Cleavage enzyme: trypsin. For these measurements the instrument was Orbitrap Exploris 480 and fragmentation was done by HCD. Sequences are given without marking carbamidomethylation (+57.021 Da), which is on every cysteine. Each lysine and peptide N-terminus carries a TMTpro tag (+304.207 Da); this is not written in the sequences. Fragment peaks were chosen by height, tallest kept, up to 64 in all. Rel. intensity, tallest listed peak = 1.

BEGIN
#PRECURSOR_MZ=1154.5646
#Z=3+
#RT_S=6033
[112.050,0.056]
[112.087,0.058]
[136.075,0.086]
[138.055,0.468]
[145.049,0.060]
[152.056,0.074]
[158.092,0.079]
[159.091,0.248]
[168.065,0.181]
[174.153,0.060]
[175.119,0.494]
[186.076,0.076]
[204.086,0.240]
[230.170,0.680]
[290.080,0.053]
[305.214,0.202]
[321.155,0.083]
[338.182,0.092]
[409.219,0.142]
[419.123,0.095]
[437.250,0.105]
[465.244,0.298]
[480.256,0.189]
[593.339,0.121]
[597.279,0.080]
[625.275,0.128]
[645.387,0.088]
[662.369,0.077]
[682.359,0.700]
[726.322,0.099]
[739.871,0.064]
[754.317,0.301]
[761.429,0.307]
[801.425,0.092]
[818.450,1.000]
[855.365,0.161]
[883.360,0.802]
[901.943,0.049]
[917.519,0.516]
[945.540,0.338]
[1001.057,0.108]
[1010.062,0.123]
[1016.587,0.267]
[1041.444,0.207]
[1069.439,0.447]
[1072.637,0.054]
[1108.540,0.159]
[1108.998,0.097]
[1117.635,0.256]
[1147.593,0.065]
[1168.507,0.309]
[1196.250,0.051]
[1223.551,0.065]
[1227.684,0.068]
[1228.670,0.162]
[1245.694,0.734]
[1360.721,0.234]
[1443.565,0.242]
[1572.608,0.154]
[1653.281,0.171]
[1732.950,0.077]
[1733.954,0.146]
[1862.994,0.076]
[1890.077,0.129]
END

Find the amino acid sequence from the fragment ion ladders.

Charge 3+ and m/z 1154.5646 put the neutral mass of the precursor at 3460.672 Da.

y ladder, starting at 19.018 for water plus a proton, read from the C-terminus:
y1 175.119: +156.101 = R
y2 338.182: +163.063 = Y
y3 409.219: +71.037 = A
y4 480.256: +71.037 = A
y5 593.339: +113.083 = L/I
y7 761.429: +168.090 = possibly A + P
y8 818.450: +57.021 = G
y9 917.519: +99.069 = V
y10 1016.587: +99.068 = V
y11 1117.635: +101.048 = T
y12 1245.694: +128.059 = Q
y13 1360.721: +115.027 = D
y15 1890.077: +529.356 = possibly K(+304.21) + P
Delta mass, final y ion to intact peptide (MH+): 1571.60 = a gap, left open

b-ion ladder, read starting at the N-terminus, from a single proton (1.007):
b1 465.244: +464.237 = C(+57.02) with the terminal +304.21
b2 625.275: +160.031 = C(+57.02)
b3 754.317: +129.042 = E
b4 883.360: +129.043 = E
b5 1069.439: +186.079 = W
b6 1168.507: +99.068 = V
b8 1443.565: +275.058 = possibly C(+57.02) + D
b9 1572.608: +129.043 = E

Partial sequence: CCEEWV[gap 275.058]E[gap 529.356]DQTVVG[gap 168.090]LAAYR. Any L could be I.

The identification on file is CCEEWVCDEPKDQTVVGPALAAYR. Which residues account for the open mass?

275.058 Da is C[Carbamidomethyl]D, whose residues add up to 275.058.
529.356 Da is PK[TMTpro], whose residues add up to 529.355.
168.090 Da is PA, whose residues add up to 168.090.
Total: 3460.671 Da calculated, 3460.672 Da from the precursor.

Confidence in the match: 0.99
Ions assigned:
112.087	Imm-R-NH3
136.075	Imm-Y
158.092	y(1)-NH3
159.091	Imm-W
175.119	y(1)
290.080	internal CE
305.214	intact tag
321.155	y(2)-NH3
338.182	y(2)
409.219	y(3)
419.123	internal CEE
437.250	a(1)
465.244	b(1)
480.256	y(4)
593.339	y(5)
597.279	a(2)
625.275	b(2)
645.387	internal PKD
726.322	a(3)
754.317	b(3)
761.429	y(7)
801.425	y(8)-NH3
818.450	y(8)
855.365	a(4)
883.360	b(4)
917.519	y(9)
945.540	y(15) 2+
1001.057	y(16)-H2O 2+
1010.062	y(16) 2+
1016.587	y(10)
1041.444	a(5)
1069.439	b(5)
1108.998	b(12) 2+
1117.635	y(11)
1147.593	y(18) 2+
1168.507	b(6)
1223.551	b(14) 2+
1227.684	y(12)-H2O
1228.670	y(12)-NH3
1245.694	y(12)
1360.721	y(13)
1443.565	b(8)
1572.608	b(9)
1890.077	y(15)